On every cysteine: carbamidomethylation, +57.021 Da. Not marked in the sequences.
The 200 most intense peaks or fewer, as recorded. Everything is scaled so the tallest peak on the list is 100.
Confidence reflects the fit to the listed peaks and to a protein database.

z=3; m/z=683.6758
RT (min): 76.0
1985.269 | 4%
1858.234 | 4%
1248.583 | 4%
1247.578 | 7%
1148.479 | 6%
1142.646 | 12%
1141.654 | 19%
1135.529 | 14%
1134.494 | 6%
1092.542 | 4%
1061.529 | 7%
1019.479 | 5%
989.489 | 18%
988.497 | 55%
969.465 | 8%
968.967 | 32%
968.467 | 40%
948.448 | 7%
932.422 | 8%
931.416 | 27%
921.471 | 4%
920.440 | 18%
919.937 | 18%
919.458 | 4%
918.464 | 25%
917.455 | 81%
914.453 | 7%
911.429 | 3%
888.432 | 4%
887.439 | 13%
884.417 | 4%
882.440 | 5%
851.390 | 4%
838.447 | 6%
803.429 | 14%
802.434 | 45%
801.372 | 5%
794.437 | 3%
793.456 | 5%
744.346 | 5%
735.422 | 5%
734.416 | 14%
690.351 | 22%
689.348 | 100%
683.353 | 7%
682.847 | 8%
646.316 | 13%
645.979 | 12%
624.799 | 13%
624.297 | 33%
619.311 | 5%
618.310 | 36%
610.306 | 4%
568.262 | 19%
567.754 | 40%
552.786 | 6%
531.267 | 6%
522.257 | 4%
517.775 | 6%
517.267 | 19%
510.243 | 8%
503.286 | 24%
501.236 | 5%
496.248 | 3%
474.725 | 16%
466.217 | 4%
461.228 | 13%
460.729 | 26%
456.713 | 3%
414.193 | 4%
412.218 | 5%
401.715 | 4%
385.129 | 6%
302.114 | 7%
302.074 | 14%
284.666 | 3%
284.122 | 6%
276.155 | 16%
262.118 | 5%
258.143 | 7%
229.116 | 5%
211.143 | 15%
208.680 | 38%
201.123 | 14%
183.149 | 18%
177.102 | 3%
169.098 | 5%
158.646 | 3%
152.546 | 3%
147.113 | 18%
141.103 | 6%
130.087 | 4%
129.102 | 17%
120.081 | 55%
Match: IPADKSSTGGFADLADNIEK
Certainty: very high
Chemical formula: C88H141N23O33 | Theoretical neutral mass: 2048.0062 Da | Precursor mass error: -0.3 ppm | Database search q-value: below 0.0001 | Taxon: Liquorilactobacillus hordei | Neutral mass: 2048.006 Da | Residues the ladder does not order: D4-G10, N17-I18
Peak assignments: {"147.113": "y(1)", "276.155": "y(2)", "503.286": "y(4)", "618.310": "y(5)", "689.348": "y(6)", "802.434": "y(7)", "401.715": "y(7)^2", "917.455": "y(8)", "988.497": "y(9)", "884.417": "y(17)^2", "919.937": "y(18)^2", "968.467": "y(19)^2", "645.979": "y(19)^3", "211.143": "b(2)", "914.453": "b(10)", "1061.529": "b(11)", "531.267": "b(11)^2", "1247.578": "b(13)", "624.297": "b(13)^2", "887.439": "b(18)^2", "129.102": "y(1)-H2O", "130.087": "y(1)-NH3", "258.143": "y(2)-H2O", "911.429": "y(18)-NH3^2", "522.257": "b(11)-H2O^2", "183.149": "a(2)", "141.103": "int(PA-CO)", "169.098": "int(PA)", "201.123": "int(DL-CO)", "229.116": "int(DL)", "262.118": "int(GGF)", "284.122": "int(PAD)", "412.218": "int(PADK)", "120.081": "imm F", "619.311": "y(5) isotope", "624.799": "b(13)^2 isotope", "646.316": "y(19)^3 isotope", "690.351": "y(6) isotope", "918.464": "y(8) isotope", "920.440": "y(18)^2 isotope", "968.967": "y(19)^2 isotope", "969.465": "y(19)^2 2nd isotope", "1248.583": "b(13) isotope"}

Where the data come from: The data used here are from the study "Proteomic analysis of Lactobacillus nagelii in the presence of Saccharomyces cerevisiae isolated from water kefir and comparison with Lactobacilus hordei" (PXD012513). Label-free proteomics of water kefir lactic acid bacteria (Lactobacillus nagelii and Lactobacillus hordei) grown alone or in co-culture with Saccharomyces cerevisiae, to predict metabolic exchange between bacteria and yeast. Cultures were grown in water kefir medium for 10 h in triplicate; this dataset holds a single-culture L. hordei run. Cleavage enzyme: trypsin. Tandem mass spectra were obtained on Q Exactive HF by means of HCD fragmentation.